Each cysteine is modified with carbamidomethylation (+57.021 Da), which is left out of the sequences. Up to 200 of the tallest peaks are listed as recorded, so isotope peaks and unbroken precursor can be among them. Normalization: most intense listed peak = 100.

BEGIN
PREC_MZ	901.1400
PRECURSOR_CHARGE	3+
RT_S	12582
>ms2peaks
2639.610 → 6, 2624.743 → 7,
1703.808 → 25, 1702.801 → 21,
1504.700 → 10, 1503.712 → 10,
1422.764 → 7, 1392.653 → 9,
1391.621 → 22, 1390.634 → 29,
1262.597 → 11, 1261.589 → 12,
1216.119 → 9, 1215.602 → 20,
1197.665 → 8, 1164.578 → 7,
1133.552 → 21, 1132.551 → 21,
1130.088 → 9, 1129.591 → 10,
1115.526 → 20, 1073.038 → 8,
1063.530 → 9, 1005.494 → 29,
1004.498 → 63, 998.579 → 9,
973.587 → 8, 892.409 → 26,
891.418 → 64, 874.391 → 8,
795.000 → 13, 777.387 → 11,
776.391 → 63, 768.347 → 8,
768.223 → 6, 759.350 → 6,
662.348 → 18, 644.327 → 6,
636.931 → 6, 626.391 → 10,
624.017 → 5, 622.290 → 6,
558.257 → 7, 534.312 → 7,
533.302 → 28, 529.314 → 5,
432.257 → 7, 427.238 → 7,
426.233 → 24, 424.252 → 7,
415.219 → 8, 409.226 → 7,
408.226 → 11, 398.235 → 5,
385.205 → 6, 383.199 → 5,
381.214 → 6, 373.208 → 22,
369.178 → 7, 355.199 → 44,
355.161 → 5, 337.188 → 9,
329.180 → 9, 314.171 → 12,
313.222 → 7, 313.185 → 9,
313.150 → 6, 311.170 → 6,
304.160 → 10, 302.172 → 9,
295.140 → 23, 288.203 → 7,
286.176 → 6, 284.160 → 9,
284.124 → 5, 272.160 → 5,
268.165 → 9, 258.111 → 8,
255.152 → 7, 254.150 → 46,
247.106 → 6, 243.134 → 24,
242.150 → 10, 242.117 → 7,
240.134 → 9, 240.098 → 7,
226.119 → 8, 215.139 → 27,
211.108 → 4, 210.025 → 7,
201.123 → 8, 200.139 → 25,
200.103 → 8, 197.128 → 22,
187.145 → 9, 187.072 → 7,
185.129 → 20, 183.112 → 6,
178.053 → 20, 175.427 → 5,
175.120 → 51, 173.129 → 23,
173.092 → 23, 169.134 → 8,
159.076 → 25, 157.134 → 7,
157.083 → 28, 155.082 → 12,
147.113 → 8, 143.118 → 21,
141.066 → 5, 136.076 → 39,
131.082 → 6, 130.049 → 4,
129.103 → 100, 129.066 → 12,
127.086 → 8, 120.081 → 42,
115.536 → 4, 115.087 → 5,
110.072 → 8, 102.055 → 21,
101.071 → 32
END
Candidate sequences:
#1 ASITALEAKIAQ[Deamidated]LEEQLDNETKER (0.75)
#2 ASITALEAKIAQLEEQLDNETKER as its M+1 isotope (0.10)
Either deamidation, or the instrument picked a heavier isotope.
From protein: Myosin-9 (MYH9, P35579); Location: 1807-1830; Measured neutral mass: 2700.398 Da
Marked peaks, taking the likeliest candidate:
Q immonium: 101.071
E immonium: 102.055
a2: 131.082
b2-H2O: 141.066
int(TA-H2O): 155.082
int(AL-CO): 157.134
b2: 159.076
int(TA): 173.092
int(SI-CO): 173.129
y1: 175.120
int(SI-H2O): 183.112
int(AL): 185.129
int(IT-CO): 187.145
int(IT-H2O): 197.128
int(AK): 200.139
int(SI): 201.123
int(IT): 215.139
int(EQ-H2O): 240.098
int(QL): 242.150
int(LE): 243.134
b3-H2O: 254.150
b3-H2O isotope: 255.152
int(EQ): 258.111
int(ITA-H2O): 268.165
b3: 272.160
int(SIT-H2O): 284.160
int(ITA): 286.176
int(SIT): 302.172
y2: 304.160
int(EAK-H2O): 311.170
int(AKI): 313.222
int(ALE): 314.171
int(EAK): 329.180
b4-H2O: 355.199
b4: 373.208
int(ALEA): 385.205
int(TALE): 415.219
b5-H2O: 426.233
b5-H2O isotope: 427.238
y3: 432.257
y4: 533.302
y10-H2O++: 622.290
y5-H2O: 644.327
y5: 662.348
y6-NH3: 759.350
y6: 776.391
y7-NH3: 874.391
y7: 891.418
b10: 998.579
y8: 1004.498
y8 isotope: 1005.494
y18++: 1073.038
y9-NH3: 1115.526
y19++: 1129.591
y19++ isotope: 1130.088
y9: 1132.551
y9 isotope: 1133.552
y21++: 1215.602
y10: 1261.589
y10 isotope: 1262.597
y11: 1390.634
b14-H2O: 1422.764
y12: 1503.712
y14: 1703.808

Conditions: Taxon: Homo sapiens. enzyme=trypsin. Fragmentation = HCD.